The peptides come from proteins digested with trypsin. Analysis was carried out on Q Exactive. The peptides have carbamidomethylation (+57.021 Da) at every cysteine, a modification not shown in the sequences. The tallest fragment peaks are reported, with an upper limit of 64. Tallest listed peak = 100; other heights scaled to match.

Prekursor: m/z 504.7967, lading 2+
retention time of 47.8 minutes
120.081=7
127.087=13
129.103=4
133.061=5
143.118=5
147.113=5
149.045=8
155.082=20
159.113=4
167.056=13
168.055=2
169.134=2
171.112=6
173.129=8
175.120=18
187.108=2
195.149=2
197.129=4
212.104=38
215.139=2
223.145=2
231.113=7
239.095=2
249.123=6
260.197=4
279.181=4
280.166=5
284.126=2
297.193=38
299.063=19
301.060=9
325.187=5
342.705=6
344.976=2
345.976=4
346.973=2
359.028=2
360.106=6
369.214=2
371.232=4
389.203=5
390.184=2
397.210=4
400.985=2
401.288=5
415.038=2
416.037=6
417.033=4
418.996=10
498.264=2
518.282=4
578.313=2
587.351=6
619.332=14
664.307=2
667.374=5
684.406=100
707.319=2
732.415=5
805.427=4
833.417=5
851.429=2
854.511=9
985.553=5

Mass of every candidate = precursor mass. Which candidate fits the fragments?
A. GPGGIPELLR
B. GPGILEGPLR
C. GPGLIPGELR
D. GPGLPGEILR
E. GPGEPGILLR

(D)

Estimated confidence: 99%
Peak annotations: 175.120 = y1 | 401.288 = y3 | 587.351 = y5 | 684.406 = y6 | 342.705 = y6^2+ | 854.511 = y8 | 155.082 = b2 | 212.104 = b3 | 325.187 = b4 | 667.374 = y6-NH3 | 127.087 = a2 | 297.193 = a4 | 143.118 = GL-CO internal | 171.112 = GL internal | 284.126 = PGE internal | 397.210 = LPGE internal